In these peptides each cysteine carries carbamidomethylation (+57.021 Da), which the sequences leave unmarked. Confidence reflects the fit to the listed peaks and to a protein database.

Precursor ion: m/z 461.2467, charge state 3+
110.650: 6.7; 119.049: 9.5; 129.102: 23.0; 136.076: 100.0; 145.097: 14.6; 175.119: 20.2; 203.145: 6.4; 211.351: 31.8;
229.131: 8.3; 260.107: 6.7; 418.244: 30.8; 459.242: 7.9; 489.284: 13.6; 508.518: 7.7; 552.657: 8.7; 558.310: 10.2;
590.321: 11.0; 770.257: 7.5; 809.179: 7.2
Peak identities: 136.076 = immonium Y; 418.244 = y4; 175.119 = y1; 489.284 = y5; 590.321 = y6; 558.310 = b5; 229.131 = y2-NH3; 459.242 = b4; 260.107 = int. MQ
Likeliest peptide: KAMQVAYTATAAR - 99%
Molecular formula: C59H100N18O18S
Error: -0.1 ppm
Intensity explained: 63%
Backbone bonds with an ion: 6 of 12
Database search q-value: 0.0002
Measured neutral mass: 1380.718 Da
Order not fixed by the main ion series: K1-Q4, A6-Y7, T10-A12

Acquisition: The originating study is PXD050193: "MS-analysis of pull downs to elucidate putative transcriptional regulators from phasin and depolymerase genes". The sample comes from Cupriavidus necator H16. Sample details: strain: Re2058/pCB113 (derived from H16); material: promoter pull-down eluate from crude protein extract; medium: mineral salts medium with canola oil and urea; treatment: promoter DNA pull-down. Protease for the digest: trypsin. Tandem mass spectra were obtained on Q Exactive HF. Processing: isotope clusters collapsed and converted to charge 1; other peaks left as measured.